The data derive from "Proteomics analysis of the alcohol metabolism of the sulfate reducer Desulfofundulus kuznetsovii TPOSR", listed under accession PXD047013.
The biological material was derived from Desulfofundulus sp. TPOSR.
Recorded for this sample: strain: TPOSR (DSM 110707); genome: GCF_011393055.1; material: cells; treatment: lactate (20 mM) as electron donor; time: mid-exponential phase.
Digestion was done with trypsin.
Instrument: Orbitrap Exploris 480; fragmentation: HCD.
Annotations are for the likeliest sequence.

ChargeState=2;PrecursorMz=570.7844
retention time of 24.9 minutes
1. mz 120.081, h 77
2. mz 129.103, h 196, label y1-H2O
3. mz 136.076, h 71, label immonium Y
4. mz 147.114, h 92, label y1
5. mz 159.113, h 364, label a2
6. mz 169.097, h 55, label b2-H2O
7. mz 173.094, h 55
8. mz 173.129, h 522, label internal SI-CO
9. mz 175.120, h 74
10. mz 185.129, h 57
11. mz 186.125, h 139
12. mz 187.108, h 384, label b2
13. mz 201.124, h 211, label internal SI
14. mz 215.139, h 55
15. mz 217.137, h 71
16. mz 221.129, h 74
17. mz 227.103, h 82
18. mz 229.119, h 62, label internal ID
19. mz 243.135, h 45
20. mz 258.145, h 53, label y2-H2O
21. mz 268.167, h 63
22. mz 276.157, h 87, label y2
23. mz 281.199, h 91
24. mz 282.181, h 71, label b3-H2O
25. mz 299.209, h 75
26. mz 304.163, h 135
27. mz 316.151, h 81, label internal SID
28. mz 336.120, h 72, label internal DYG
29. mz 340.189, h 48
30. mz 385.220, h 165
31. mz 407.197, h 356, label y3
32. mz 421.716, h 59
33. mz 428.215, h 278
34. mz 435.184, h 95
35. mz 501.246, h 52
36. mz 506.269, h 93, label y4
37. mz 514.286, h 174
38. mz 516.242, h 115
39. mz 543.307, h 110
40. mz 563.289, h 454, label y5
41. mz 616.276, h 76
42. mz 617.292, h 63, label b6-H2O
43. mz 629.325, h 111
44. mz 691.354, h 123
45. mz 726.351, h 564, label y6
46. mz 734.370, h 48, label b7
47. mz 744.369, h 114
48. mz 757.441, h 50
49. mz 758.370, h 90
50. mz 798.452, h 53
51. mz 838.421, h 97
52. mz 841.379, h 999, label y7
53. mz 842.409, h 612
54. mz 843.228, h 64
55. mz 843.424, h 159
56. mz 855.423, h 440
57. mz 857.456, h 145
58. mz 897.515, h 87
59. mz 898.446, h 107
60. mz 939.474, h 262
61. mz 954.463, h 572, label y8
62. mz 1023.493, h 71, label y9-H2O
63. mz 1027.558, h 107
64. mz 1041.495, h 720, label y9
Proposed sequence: VSIDYGVMEK (confidence 0.99)
Modified residues: none
Calculated monoisotopic mass: 1139.5533 Da
Error: +0.9 ppm
Explained intensity: 56%
Protein: NTP transferase domain-containing protein (GFC01_14660, A0A6N7IWE3)
Residues: 307-316
Neutral mass: 1139.554 Da
Order not shown by the fragments: none
Further peaks fit a co-eluting peptide: ATLPELPDER, charge 2, m/z 570.80; its peaks: 173.094 [b2], 175.120 [y1], 304.163 [y2], 516.242 [y4], 629.325 [y5], 758.370 [y6], 855.423 [y7]